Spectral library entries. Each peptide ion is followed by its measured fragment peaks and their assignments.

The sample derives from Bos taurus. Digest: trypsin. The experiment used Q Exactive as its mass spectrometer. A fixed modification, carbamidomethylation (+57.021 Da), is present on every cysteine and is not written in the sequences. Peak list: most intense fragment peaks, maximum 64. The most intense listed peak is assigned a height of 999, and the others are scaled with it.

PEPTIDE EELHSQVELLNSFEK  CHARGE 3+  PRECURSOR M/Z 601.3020
129.102 309 y1-H2O+
147.112 275 y1+
183.148 161
227.174 161 int. LL
258.144 414 y2-H2O+
349.150 288 int. NSF
394.456 297
423.223 309 y3+
510.254 409 y4+
578.254 325 b5-H2O+
595.282 356
607.271 263 y5-NH3+
624.297 923 y5+
688.303 268
706.313 999 b6-H2O+
724.322 283 b6+
737.383 631 y6+
805.381 437 b7-H2O+
850.461 409 y7+
934.422 415 b8-H2O+
952.434 329 b8+
1577.962 272
Conf.: 99%

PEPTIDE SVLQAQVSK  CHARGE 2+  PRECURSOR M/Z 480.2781
70.066 53
72.081 142 Imm-V
80.181 17
84.045 26 Imm-Q-NH3
84.081 46 Imm-K-NH3
86.097 536 Imm-L/I
87.056 58
101.071 73 Imm-Q
114.091 48
120.081 19
129.102 76 y1-H2O+
130.086 32 y1-NH3+
131.118 66
147.112 72 y1+
159.112 999 a2+
185.164 22
187.107 344 b2+
200.102 121 int. QA
216.133 30 y2-H2O+
225.122 32
234.144 129 y2+
242.149 144 int. LQ
299.170 46 int. AQV
300.190 30 b3+
310.150 16
311.134 95
313.186 49 int. LQA
321.681 25 y6-H2O++
328.160 67 int. QAQ
330.212 20
333.212 113 y3+
382.207 19
386.203 23 int. AQVS
388.343 17
409.218 17
410.201 20
427.228 31 int. QAQV
441.244 45 int. LQAQ
443.260 29 y4-H2O+
444.242 43 y4-NH3+
461.270 46 y4+
512.317 14
532.307 284 y5+
540.313 22
642.353 36 y6-H2O+
643.338 127 y6-NH3+
660.365 153 y6+
773.449 196 y7+
Conf.: 99%